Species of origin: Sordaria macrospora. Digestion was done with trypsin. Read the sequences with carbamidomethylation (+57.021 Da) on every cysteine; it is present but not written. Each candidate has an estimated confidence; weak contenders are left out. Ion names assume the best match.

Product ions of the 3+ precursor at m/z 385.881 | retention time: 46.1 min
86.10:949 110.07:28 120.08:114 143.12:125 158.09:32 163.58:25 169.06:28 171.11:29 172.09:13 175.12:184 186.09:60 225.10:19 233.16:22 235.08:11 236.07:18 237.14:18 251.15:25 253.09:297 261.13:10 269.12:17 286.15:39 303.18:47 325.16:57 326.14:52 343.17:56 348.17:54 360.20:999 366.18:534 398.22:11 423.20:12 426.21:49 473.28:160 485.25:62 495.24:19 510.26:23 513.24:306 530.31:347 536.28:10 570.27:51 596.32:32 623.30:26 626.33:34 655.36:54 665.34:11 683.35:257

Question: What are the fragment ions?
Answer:
y3: 360.20
L/I immonium: 86.10
b3: 366.18
y5: 530.31
b4: 513.24
b2: 253.09
b6: 683.35
y1: 175.12
y4: 473.28
int(LG-28): 143.12
F immonium: 120.08
a4: 485.25
int(GQ): 186.09
y3-17: 343.17
b3-18: 348.17
y2: 303.18
y2-17: 286.15
b5: 626.33
y1-17: 158.09
int(LG): 171.11
H immonium: 110.07
int(HL): 251.15
a2: 225.10
b4-18: 495.24
y4^2: 237.14
y3-17^2: 172.09
int(HLF): 398.22
b2-18: 235.08
b6-18: 665.34

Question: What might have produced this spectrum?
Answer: DHLFLGIGQR
Assignment confidence: firm

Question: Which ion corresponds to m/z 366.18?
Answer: m/z 366.18 is identified as b3, representing the first 3 residues (DHL), charge 1+.

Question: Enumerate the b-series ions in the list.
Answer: b2, b3, b4, b5 and b6.

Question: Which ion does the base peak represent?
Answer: At m/z 360.20: y3, corresponding to the last 3 residues (GQR), charge 1+.

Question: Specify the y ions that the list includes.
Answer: y1, y2, y3, y4 and y5.